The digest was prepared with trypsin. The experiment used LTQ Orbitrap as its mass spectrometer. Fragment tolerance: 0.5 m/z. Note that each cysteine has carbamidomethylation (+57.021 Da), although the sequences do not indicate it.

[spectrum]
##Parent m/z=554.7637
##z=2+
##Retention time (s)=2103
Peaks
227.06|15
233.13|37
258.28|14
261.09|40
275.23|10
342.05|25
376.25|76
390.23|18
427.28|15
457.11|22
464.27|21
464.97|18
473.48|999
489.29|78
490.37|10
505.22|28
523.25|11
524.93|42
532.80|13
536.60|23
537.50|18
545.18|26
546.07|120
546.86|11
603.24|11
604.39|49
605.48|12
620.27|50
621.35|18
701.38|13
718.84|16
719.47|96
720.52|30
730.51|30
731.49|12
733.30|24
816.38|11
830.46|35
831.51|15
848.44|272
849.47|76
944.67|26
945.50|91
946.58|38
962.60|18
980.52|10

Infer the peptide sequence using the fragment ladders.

The precursor appears at m/z 554.7637 with charge 2+; its neutral mass is 1107.513 Da.

y-ion series, C-terminus onward, starting at 19.018 (water plus a proton):
y2 275.23: +256.21 = maybe K/Q + K/Q
y3 376.25: +101.02 = T
y4 489.29: +113.04 = L/I
y5 604.39: +115.10 = D
y6 719.47: +115.08 = D
y7 848.44: +128.97 = E
y8 945.50: +97.06 = P
Between the last y ion and the whole peptide (MH+): 163.02 = Y

b ladder from the N-terminus, baseline proton = 1.007:
b2 261.09: +260.08 = a mass that would fit E + M, or F + L/I, or L/I + M(+15.99), or P + Y
b4 505.22: +244.13 = a mass that would fit D + E, or F + P, or L/I + M, or M(+15.99) + P
b5 620.27: +115.05 = D
b6 733.30: +113.03 = L/I
Mass difference, last b ion to MH+ minus H2O: 357.21 = a gap, not read here

The steps fix YPEDDLT[gap 256.21], where a mass stands for residues that they leave open. L stands for leucine or isoleucine, which have the same mass.

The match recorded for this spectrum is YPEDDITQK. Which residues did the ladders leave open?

The gap of 256.21 is QK, calculated 256.154.
Total: 1107.508 Da calculated, 1107.513 Da from the precursor.

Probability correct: 99%
Peak labels: {"233.13": "a2", "261.09": "b2", "275.23": "y2", "376.25": "y3", "464.27": "y8-H2O++", "473.48": "y8++", "489.29": "y4", "490.37": "y4 isotope", "505.22": "b4", "546.07": "precursor-H2O++", "604.39": "y5", "605.48": "y5 isotope", "620.27": "b5", "621.35": "b5 isotope", "719.47": "y6", "720.52": "y6 isotope", "733.30": "b6", "830.46": "y7-H2O", "831.51": "y7-H2O isotope", "848.44": "y7", "849.47": "y7 isotope", "945.50": "y8", "946.58": "y8 isotope"}